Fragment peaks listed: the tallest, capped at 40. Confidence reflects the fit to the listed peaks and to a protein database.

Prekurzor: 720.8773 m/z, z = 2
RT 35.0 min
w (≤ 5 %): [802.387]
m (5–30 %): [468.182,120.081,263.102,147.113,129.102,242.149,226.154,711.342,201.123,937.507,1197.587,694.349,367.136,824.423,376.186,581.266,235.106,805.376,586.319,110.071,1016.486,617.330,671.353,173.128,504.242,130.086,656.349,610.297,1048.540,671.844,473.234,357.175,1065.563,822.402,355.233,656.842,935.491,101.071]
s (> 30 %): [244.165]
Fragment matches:
147.113	y1 +K
244.165	y2 +P
473.234	y4 +ND
610.297	y5 +H
711.342	y6 +T
824.423	y7 +L
937.507	y8 +L
1065.563	y9 +Q
263.102	b2 +FD
376.186	b3 +I
504.242	b4 +Q
617.330	b5 +L
1197.587	b10
129.102	y1-H2O
130.086	y1-NH3
226.154	y2-H2O
1048.540	y9-NH3
235.106	a2
242.149	int. IQ
355.233	int. IQL
357.175	int. DIQ
367.136	int. HND
468.182	int. THND
101.071	Imm-Q
110.071	Imm-H
120.081	Imm-F
Rank 1: FDIQLLTHNDPK
Confidence: 99%
Modified residues: none | Formula: C65H101N17O20 | Precursor error: -0.6 ppm | Matched intensity: 77% | Bonds covered: 9 of 11 | From protein: Glutamate--cysteine ligase regulatory subunit (GCLM, P48507) | Protein positions: 207-218 | Neutral mass: 1439.740 Da | Order not fixed by the main ion series: F1-D2, N9-D10

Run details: Sample source (organism): Homo sapiens. Chromosome-centric human proteome profiling (chromosomes 1, 8 and 20) of two hepatocellular carcinoma cell lines, MHCC97H and HCCLM3. Each cell line lysate was digested, fractionated into 24 reversed-phase fractions and analysed in two technical replicates. Conditions of this sample: run type: fraction series; strain: HCCLM3; material: cells; health: hepatocellular carcinoma; method: Q Exactive, data-dependent LC-MS/MS. Ions fragmented via HCD.